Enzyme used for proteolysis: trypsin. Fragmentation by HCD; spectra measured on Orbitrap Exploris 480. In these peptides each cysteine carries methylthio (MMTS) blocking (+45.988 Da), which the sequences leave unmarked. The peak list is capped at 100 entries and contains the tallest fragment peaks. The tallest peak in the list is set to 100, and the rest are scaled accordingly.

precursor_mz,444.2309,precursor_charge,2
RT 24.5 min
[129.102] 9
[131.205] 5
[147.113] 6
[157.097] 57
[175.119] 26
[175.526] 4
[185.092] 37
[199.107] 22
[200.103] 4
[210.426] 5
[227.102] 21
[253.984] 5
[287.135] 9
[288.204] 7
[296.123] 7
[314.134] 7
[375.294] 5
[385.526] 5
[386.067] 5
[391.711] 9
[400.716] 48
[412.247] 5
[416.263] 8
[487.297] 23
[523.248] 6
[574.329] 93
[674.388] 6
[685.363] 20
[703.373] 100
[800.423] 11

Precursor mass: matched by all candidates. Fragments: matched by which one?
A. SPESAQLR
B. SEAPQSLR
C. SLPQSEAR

A; SPESAQLR. The b and y ions that match come to 10 for A, 4 for B and 3 for C.

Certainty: 99%
What each peak is: {"157.097": "a2+", "175.119": "y1+", "185.092": "b2+", "199.107": "PE-CO internal", "200.103": "AQ internal", "227.102": "PE internal", "287.135": "SAQ internal", "288.204": "y2+", "296.123": "b3-H2O+", "314.134": "b3+", "391.711": "y7-H2O++", "400.716": "y7++", "416.263": "y3+", "487.297": "y4+", "574.329": "y5+", "685.363": "y6-H2O+", "703.373": "y6+", "800.423": "y7+"}